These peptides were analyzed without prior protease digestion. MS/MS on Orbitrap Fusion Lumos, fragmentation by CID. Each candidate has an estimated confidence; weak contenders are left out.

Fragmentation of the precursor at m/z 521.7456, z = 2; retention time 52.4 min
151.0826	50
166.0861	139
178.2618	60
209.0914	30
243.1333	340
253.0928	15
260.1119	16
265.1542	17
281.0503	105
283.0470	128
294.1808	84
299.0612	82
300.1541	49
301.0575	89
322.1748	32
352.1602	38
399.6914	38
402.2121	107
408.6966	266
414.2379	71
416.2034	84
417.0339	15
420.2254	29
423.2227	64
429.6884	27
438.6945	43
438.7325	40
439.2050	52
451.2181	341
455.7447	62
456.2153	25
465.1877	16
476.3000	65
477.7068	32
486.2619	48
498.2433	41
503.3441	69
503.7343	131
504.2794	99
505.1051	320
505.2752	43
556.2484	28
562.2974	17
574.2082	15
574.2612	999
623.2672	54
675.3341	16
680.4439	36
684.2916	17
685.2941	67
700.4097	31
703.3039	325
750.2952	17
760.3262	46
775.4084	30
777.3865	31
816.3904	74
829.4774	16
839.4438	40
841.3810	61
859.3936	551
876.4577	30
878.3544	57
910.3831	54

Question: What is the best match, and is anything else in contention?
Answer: EPLEGDHVF
Conf.: 0.99

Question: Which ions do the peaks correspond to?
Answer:
* 166.0861 = y1
* 265.1542 = y2
* 402.2121 = y3
* 574.2612 = y5
* 703.3039 = y6
* 816.3904 = y7
* 408.6966 = y7^2+
* 439.2050 = b8^2+
* 556.2484 = y5-H2O
* 685.2941 = y6-H2O
* 399.6914 = y7-H2O^2+
* 209.0914 = b2-H2O
* 322.1748 = b3-H2O
* 451.2181 = b4-H2O
* 623.2672 = b6-H2O
* 760.3262 = b7-H2O
* 859.3936 = b8-H2O
* 243.1333 = internal LE
* 253.0928 = internal DH
* 300.1541 = internal LEG
* 352.1602 = internal DHV

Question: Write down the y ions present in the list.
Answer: y1, y2, y3, y5, y6 and y7.

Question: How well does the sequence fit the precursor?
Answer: Calculated m/z 521.7456 implies an error of -0.1 ppm.

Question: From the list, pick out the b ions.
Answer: b8.

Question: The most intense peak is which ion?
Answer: m/z 574.2612 represents y5, namely the last 5 residues (GDHVF), charge 1+.